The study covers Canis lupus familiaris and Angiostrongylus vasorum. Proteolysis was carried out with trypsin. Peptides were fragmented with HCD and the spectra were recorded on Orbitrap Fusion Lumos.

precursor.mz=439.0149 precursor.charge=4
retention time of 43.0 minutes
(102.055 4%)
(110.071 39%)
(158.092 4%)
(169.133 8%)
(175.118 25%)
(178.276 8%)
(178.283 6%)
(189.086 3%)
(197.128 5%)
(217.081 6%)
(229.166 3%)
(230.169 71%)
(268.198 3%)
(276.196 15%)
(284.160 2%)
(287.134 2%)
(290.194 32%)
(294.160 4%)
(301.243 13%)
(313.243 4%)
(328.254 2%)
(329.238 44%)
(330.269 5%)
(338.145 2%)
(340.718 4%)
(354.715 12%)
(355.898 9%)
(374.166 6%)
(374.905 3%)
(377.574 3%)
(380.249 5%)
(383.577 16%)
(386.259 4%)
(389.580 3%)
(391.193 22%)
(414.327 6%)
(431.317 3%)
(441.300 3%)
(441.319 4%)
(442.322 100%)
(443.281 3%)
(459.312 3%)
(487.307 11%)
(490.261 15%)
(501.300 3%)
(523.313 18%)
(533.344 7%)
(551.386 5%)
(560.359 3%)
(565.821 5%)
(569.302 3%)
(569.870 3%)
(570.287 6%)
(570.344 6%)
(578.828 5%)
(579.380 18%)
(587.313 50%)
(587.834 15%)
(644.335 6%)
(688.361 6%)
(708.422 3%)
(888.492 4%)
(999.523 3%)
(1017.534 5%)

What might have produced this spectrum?
(+229.16)-VLHEK(+229.16)TPVSER (high, 99%)

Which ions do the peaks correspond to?
102.06  imm(E)
110.07  imm(H)
158.09  y1-NH3
169.13  internal-PV-CO
175.12  y1
189.09  internal-SE-CO
197.13  internal-PV
217.08  internal-SE
230.17  whole tag
284.16  internal-PVS
287.13  y2-NH3
290.19  b3^2+
294.16  y5^2+
301.24  a1
329.24  b1
354.72  b4^2+
355.90  b5^3+
374.17  y3-NH3
389.58  b6^3+
391.19  y3
414.33  a2
431.32  internal-K(+229.16)T-CO
441.30  internal-K(+229.16)T-H2O
442.32  b2
459.31  internal-K(+229.16)T
487.31  internal-EK(+229.16)
490.26  y4
523.31  y7^2+
533.34  b5^2+
551.39  a3
569.30  y5-H2O
570.29  y5-NH3
578.83  y8-H2O^2+
579.38  b3
587.31  y5
587.83  y8^2+
688.36  y6
708.42  b4